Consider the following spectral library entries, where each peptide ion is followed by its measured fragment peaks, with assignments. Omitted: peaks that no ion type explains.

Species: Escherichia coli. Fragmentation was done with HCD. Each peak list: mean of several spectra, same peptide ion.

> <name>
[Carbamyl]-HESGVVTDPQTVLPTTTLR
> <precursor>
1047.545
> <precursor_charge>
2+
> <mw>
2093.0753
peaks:
110.072 → 17 = Imm-H
153.077 → 13 = a1
175.119 → 8 = y1
181.072 → 13 = b1
288.203 → 5 = y2
310.114 → 16 = b2
357.213 → 14 = internal-GVVT
397.146 → 3 = b3
436.157 → 5 = b4-H2O
454.167 → 16 = b4
525.241 → 7 = a5
553.235 → 21 = b5
652.303 → 10 = b6
688.399 → 36 = y6
801.484 → 18 = y7
868.385 → 7 = b8
900.544 → 6 = y8
1001.597 → 6 = y9
1226.708 → 100 = y11
1341.731 → 12 = y12
1442.789 → 20 = y13
1541.843 → 21 = y14
1697.936 → 4 = y16
1784.966 → 4 = y17
Certainty: confident, 99%